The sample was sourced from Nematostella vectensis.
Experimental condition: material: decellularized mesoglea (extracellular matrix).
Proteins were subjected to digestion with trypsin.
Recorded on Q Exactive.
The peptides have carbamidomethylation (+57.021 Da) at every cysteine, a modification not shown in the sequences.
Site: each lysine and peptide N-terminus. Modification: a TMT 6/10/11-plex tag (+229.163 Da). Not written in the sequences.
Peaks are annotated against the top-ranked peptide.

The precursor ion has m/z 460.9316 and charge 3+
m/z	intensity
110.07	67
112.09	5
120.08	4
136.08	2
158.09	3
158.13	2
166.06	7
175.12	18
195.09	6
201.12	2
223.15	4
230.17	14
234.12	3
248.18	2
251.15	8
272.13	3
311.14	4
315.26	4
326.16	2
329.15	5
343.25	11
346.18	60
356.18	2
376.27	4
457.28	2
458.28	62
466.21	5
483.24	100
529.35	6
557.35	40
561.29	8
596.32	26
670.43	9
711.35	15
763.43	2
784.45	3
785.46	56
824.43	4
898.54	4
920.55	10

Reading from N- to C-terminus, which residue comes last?
Arginine, R.

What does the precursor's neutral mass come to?
Mass (neutral) 1379.773 Da, computed as (m/z − 1.00728) × 3.

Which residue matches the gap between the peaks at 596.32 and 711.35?
Taking the difference yields 115.03, in agreement with aspartate (D), residue mass 115.03.

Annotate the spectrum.
175.12 y1 +R | 346.18 y3 +GN | 483.24 y4 +H | 596.32 y5 +L | 711.35 y6 +D | 356.18 y6 2+ | 824.43 y7 +L | 343.25 b1 +L | 458.28 b2 +D | 557.35 b3 +V | 670.43 b4 +L | 785.46 b5 +D | 898.54 b6 +L | 158.09 y1-NH3 | 272.13 y2-NH3 | 329.15 y3-NH3 | 466.21 y4-NH3 | 315.26 a1 | 529.35 a3 | 195.09 internal HG | 223.15 internal LH-CO | 251.15 internal LH | 110.07 imm. H | 112.09 imm. R-NH3 | 230.17 intact tag

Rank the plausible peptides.
LDVLDLHGNR
Match probability: 99%

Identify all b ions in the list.
b1, b2, b3, b4, b5 and b6.

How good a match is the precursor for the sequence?
The m/z should be 460.9314 in theory, so the error is +0.4 ppm.